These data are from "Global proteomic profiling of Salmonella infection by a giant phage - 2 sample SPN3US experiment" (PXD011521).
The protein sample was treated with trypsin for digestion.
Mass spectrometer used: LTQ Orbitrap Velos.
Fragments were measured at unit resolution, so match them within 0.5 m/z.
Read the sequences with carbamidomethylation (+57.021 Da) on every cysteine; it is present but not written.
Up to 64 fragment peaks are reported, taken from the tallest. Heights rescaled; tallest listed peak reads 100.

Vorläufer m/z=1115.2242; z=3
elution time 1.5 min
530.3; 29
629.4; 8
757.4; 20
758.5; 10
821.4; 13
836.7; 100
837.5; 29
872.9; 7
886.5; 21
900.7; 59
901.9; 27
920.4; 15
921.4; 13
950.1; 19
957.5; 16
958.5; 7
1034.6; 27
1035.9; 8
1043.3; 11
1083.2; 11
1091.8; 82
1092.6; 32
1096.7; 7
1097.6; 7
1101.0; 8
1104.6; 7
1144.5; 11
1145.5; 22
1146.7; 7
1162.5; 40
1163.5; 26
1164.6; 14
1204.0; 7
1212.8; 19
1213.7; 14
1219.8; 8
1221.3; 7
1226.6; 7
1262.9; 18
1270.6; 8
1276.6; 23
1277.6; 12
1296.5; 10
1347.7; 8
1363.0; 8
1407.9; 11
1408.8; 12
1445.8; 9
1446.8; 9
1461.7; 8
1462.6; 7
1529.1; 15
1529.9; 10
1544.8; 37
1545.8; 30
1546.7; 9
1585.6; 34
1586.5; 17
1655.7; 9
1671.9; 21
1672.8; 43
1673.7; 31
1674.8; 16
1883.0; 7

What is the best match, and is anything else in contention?
FTQPFSLVNQPDAVGAPINAGDFAEQVNQIR
Confidence: very high

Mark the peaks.
836.7 = y(15)(2+), 1091.8 = y(21)(2+), 900.7 = y(17)(2+), 1672.8 = b(16), 1162.5 = b(10), 1544.8 = b(14), 1585.6 = b(30)(2+), 1673.7 = b(16) M+1, 1545.8 = b(14) M+1, 530.3 = y(4), 1163.5 = b(10) M+1, 1276.6 = y(11), 1145.5 = b(10)-NH3, 886.5 = y(7), 1671.9 = y(15), 757.4 = y(6), 1212.8 = y(23)(2+), 950.1 = y(18)(2+), 957.5 = y(8), 1529.1 = b(29)(2+), 920.4 = b(8), 821.4 = b(7), 1277.6 = y(11) M+1, 1407.9 = b(27)(2+), 1144.5 = b(10)-H2O, 1043.3 = y(20)(2+), 758.5 = y(6) M+1, 1445.8 = b(13), 1446.8 = b(13) M+1, 629.4 = y(5), 1347.7 = y(12), 1461.7 = y(13), 1462.6 = y(13) M+1, 1104.6 = y(9), 958.5 = y(8) M+1, 1883.0 = b(18)

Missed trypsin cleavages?
No site was missed.